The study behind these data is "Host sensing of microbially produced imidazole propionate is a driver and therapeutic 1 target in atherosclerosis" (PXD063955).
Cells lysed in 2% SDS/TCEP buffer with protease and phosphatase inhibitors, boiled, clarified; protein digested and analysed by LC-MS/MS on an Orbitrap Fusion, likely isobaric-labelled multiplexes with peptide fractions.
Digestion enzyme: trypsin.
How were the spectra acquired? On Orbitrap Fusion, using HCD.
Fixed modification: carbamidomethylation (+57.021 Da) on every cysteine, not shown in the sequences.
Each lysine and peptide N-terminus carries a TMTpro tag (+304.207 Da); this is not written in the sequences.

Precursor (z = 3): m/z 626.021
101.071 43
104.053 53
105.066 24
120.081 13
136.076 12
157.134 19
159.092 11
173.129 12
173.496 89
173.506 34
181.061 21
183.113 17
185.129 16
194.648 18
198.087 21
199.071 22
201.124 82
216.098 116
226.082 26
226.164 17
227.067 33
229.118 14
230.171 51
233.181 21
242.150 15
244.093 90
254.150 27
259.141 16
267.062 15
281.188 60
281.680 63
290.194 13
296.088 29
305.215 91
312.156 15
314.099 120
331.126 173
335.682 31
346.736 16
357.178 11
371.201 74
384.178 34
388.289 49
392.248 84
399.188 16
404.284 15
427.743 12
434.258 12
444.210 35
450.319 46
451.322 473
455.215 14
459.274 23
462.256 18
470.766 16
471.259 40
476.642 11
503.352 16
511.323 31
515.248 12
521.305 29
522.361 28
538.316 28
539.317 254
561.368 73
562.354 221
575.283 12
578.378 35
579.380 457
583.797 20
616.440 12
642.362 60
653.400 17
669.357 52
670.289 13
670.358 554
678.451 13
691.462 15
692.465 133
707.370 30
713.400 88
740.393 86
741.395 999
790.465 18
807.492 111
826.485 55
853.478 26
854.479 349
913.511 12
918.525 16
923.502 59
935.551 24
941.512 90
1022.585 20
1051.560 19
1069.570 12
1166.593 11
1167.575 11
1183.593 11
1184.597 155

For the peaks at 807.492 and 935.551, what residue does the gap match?
A residue mass of 128.059, that of glutamine (Q), matches the observed gap of 128.059.

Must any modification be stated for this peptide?
Negative.

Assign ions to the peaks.
101.071: immonium Q
104.053: immonium M
120.081: immonium F
157.134: int. AL-CO
173.129: int. LS-CO
183.113: int. LS-H2O
185.129: int. AL
198.087: int. SQ-H2O
201.124: int. LS
216.098: int. SQ
226.164: y1++
229.118: int. DI
242.150: int. IQ
244.093: int. QD
281.680: y2-NH3++
290.194: y2++
305.215: tag ion
331.126: int. SQD
346.736: y3++
357.178: int. QDI
392.248: b1+
444.210: int. LSQD
451.322: y1+
459.274: y5-H2O++
511.323: a2+
521.305: b2-H2O+
539.317: b2+
561.368: y2-H2O+
562.354: y2-NH3+
579.380: y2+
642.362: a3+
670.358: b3+
692.465: y3+
713.400: a4+
741.395: b4+
790.465: y4-NH3+
807.492: y4+
826.485: a5+
854.479: b5+
913.511: a6+
918.525: y5-NH3+
923.502: b6-H2O+
935.551: y5+
941.512: b6+
1022.585: y6+
1051.560: b7-H2O+
1069.570: b7+
1166.593: b8-H2O+
1167.575: b8-NH3+
1184.597: b8+

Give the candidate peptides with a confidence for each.
SFMALSQDIQK - secure

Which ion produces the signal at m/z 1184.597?
m/z 1184.597, ion b8+, the first 8 residues (SFMALSQD), charge 1+.